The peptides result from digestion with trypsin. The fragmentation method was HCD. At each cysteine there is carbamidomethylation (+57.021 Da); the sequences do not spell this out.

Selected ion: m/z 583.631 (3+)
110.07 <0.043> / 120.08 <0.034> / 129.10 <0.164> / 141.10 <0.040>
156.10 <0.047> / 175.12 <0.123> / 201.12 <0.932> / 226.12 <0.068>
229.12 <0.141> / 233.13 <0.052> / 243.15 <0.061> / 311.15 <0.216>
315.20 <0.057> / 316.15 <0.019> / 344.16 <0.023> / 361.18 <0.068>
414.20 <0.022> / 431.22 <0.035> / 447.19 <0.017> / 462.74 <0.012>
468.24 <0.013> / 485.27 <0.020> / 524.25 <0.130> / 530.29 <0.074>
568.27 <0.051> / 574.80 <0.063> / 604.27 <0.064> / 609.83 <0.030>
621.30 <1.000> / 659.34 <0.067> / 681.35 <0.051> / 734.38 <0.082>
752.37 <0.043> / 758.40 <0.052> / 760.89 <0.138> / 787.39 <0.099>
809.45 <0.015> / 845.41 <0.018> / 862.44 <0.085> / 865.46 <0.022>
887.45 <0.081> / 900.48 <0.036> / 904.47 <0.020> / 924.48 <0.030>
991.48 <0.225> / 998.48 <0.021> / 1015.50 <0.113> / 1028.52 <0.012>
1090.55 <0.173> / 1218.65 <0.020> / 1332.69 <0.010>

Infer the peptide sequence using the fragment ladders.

The precursor ion at m/z 583.631 carries charge 3+, so its neutral mass is 1747.871 Da.

Stepping through the y ions from the C-terminus, beginning from water plus a proton (19.018):
y1 175.12: +156.10 = R
y(n) 361.18: +186.06 = perhaps W, or A + D, or E + G (order unknown)
y(n) 524.25: +163.07 = Y
y(n) 621.30: +97.05 = P
y(n) 734.38: +113.08 = L/I
y(n) 862.44: +128.06 = Q
y(n) 991.48: +129.04 = E
y(n) 1090.55: +99.07 = V
y(n) 1218.65: +128.10 = K
y(n) 1332.69: +114.04 = N
Final y -> MH+: 416.19 = a gap (residues unknown)

The b ions, taken from the N-terminus, build up from a proton (1.007):
b2 229.12: +228.11 = perhaps D + L/I, or E + V, or M + P (order unknown)
b3 316.15: +87.03 = S
b(n) 659.34: +343.19 = a gap (residues unknown)
b(n) 758.40: +99.06 = V
b(n) 887.45: +129.05 = E
b(n) 1015.50: +128.05 = Q

From b 316.15, y 1332.69 and the neutral mass: 101.05 = T

The steps fix [228.11]STNKVEQLPY[186.06]R, where a mass stands for residues that they leave open. Mass does not tell L from I, so L stands for either.

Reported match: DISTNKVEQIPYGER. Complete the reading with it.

DI weighs 228.111, for the gap of 228.11.
GE weighs 186.064, for the gap of 186.06.
Whole peptide: calculated 1747.874 Da, measured 1747.871.

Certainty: 99%
Fragment matches: {"175.12": "y1", "201.12": "a2", "229.12": "b2", "243.15": "NK internal", "311.15": "y5(2+)", "316.15": "b3", "344.16": "y3-NH3", "361.18": "y3", "431.22": "STNK internal", "447.19": "PYGE internal", "468.24": "EQIP internal", "485.27": "KVEQ internal", "524.25": "y4", "604.27": "y5-NH3", "609.83": "y10(2+)", "621.30": "y5", "659.34": "b6", "734.38": "y6", "752.37": "y13-NH3(2+)", "758.40": "b7", "760.89": "y13(2+)", "845.41": "y7-NH3", "862.44": "y7", "887.45": "b8", "991.48": "y8", "998.48": "b9-NH3", "1015.50": "b9", "1090.55": "y9", "1218.65": "y10", "1332.69": "y11"}